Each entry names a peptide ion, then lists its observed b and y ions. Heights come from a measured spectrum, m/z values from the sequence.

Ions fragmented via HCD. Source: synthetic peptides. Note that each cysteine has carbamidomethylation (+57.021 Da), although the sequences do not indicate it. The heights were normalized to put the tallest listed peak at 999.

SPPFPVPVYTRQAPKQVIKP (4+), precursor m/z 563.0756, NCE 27
116.071 250 y1
185.092 599 b2
244.166 70 y2
282.145 80 b3
429.213 130 b4
509.972 10 y13^3+
526.266 50 b5
542.323 210 y14^3+
575.345 20 y15^3+
607.696 509 y16^3+
625.334 30 b6
656.719 190 y17^3+
689.070 779 y18^3+
712.077 30 b19^3+
714.920 30 y12^2+
721.421 30 y19^3+
764.454 80 y13^2+
812.980 509 y14^2+
862.515 80 y15^2+
911.041 999 y16^2+
984.575 30 y17^2+

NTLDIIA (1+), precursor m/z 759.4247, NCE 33
203.139 50 y2
216.098 390 b2
329.182 160 b3
444.209 999 b4
557.293 210 b5

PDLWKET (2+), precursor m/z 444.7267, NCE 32
120.066 320 y1
213.087 999 b2
249.108 40 y2
320.676 10 b5^2+
326.171 549 b3
377.203 490 y3
385.198 170 b6^2+
512.250 130 b4
563.282 180 y4
640.345 40 b5
676.366 110 y5
769.388 30 b6
791.393 220 y6

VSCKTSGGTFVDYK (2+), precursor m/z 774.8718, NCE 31
147.113 240 y1
187.108 50 b2
310.176 999 y2
347.138 80 b3
425.203 380 y3
439.705 20 b9^2+
475.233 120 b4
513.240 30 b10^2+
524.271 130 y4
576.281 200 b5
601.806 140 y11^2+
620.287 50 b12^2+
663.313 80 b6
671.340 100 y5
681.822 360 y12^2+
720.334 40 b7
725.338 360 y13^2+
772.388 50 y6
777.356 30 b8
829.409 80 y7
878.404 60 b9
886.430 280 y8
973.463 500 y9
1025.472 90 b10
1074.510 809 y10
1124.541 60 b11
1202.605 210 y11
1239.567 280 b12
1362.636 50 y12
1402.631 30 b13
1449.668 20 y13

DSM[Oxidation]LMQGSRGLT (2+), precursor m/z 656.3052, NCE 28
120.066 90 y1
203.066 40 b2
233.150 20 y2
350.102 999 b3
425.216 10 y8^2+
446.272 80 y4
463.186 599 b4
481.758 50 y9^2+
511.723 30 b9^2+
533.304 130 y5
540.234 210 b10^2+
555.276 110 y10^2+
590.326 869 y6
594.226 200 b5
596.776 50 b11^2+
598.792 20 y11^2+
718.384 919 y7
722.285 60 b6
779.306 20 b7
849.425 879 y8
962.509 400 y9
1022.439 70 b9
1079.461 160 b10
1109.544 20 y10
1192.545 30 b11

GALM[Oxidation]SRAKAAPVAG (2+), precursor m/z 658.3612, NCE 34
129.066 60 b2
147.076 90 y2
242.150 190 b3
246.145 70 y3
343.198 779 y4
389.185 50 b4
414.235 150 y5
416.229 20 b8^2+
451.747 100 b9^2+
487.266 330 b10^2+
535.792 310 b11^2+
585.327 450 b12^2+
594.332 60 y12^2+
620.845 210 b13^2+
629.850 40 y13^2+
632.318 70 b6
703.356 80 b7
831.451 150 b8
902.488 240 b9
927.537 70 y10
973.525 999 b10
1074.572 40 y11

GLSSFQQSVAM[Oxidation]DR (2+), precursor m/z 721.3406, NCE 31
171.113 320 b2
175.119 210 y1
258.145 160 b3
290.146 140 y2
345.177 50 b4
437.181 180 y3
475.722 50 y8^2+
492.245 80 b5
508.218 679 y4
549.256 60 y9^2+
607.287 300 y5
620.304 50 b6
636.288 20 y11^2+
694.319 999 y6
748.362 40 b7
822.377 869 y7
835.394 40 b8
950.436 679 y8
1097.504 250 y9
1184.536 170 y10
1271.568 140 y11

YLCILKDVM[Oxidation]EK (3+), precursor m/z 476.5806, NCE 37
147.113 666 y1
276.155 444 y2
277.155 333 b2
383.194 222 y6^2+
423.191 777 y3
437.185 333 b3
439.736 222 y7^2+
496.278 111 y8^2+
522.259 555 y4
576.294 666 y9^2+
576.793 222 b9^2+
632.836 222 y10^2+
637.286 999 y5
765.381 888 y6
878.465 777 y7
991.549 222 y8